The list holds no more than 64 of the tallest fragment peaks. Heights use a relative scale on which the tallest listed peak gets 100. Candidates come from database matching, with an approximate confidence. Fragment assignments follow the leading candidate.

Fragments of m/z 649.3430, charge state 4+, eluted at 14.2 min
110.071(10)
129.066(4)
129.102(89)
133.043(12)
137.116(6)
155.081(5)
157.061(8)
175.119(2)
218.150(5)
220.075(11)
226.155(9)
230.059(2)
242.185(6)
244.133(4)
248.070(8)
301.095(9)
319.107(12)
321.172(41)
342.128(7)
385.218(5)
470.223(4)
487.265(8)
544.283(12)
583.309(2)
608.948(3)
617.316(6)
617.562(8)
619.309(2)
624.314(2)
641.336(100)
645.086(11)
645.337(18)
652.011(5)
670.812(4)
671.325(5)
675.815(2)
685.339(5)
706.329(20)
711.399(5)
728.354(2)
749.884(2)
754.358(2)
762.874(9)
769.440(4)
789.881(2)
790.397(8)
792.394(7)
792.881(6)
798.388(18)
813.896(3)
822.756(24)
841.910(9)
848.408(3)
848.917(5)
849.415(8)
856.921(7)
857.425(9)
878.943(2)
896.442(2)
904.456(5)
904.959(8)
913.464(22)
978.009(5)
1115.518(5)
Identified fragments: 175.119 y1; 487.265 y4; 244.133 y4²⁺; 544.283 y5; 641.336 y6; 321.172 y6²⁺; 769.440 y7; 385.218 y7²⁺; 685.339 y12²⁺; 813.896 y14²⁺; 790.397 y20³⁺; 822.756 y21³⁺; 617.316 y21⁴⁺; 226.155 b2; 470.223 b4; 583.309 b5; 711.399 b6; 792.394 b13²⁺; 856.921 b14²⁺; 913.464 b15²⁺; 652.011 b16³⁺; 624.314 y6-NH3; 619.309 y11-NH3²⁺; 848.408 b14-NH3²⁺; 904.456 b15-H2O²⁺; 904.959 b15-NH3²⁺; 645.086 prec-NH3⁴⁺; 155.081 int(PG); 242.185 int(IK); 342.128 int(PED); 617.562 y21⁴⁺ isotope; 645.337 prec-NH3⁴⁺ isotope; 848.917 b14-NH3²⁺ isotope; 849.415 b14-NH3²⁺ 2nd isotope; 857.425 b14²⁺ isotope
Leading candidate: KPEDIKKEEKDQDELKPGPTNR
Confidence in the match: confident, 99%
Formula: C110H184N32O40
Monoisotopic mass: 2593.3348 Da
Error: +3.1 ppm
Intensity explained: 58%
Backbone bonds with an ion: 14 of 21
Species: Homo sapiens

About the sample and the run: In terms of species, the sample is from Homo sapiens. Conditions of this sample: material: primary proximal tubular epithelial cells; method: SILAC spike-in (heavy reference), Q Exactive. Fragmentation technique: HCD.